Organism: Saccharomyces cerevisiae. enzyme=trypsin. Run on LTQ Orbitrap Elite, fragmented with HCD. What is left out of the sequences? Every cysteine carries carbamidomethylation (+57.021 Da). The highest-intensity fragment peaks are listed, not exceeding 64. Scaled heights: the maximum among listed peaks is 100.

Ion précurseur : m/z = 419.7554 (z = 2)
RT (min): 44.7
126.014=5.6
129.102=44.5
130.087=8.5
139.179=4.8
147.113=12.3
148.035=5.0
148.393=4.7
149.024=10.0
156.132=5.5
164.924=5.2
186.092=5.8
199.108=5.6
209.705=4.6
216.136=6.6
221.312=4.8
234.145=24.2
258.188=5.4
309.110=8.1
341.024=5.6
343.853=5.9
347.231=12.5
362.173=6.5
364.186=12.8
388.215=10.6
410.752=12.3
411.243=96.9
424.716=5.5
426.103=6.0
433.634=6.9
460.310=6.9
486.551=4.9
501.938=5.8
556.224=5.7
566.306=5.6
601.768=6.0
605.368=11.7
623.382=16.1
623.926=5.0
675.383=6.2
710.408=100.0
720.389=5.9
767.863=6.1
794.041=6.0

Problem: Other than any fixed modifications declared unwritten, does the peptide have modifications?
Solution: None to report.

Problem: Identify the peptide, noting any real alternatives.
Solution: KSYLLSK, 0.99

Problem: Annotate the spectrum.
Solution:
mz,ion
147.113,y(1)
234.145,y(2)
347.231,y(3)
460.310,y(4)
623.382,y(5)
710.408,y(6)
216.136,b(2)
605.368,b(5)
129.102,y(1)-H2O
130.087,y(1)-NH3
199.108,b(2)-NH3
362.173,b(3)-NH3
675.383,b(6)-NH3
410.752,prec-H2O^2
411.243,prec-NH3^2
364.186,int(SYL)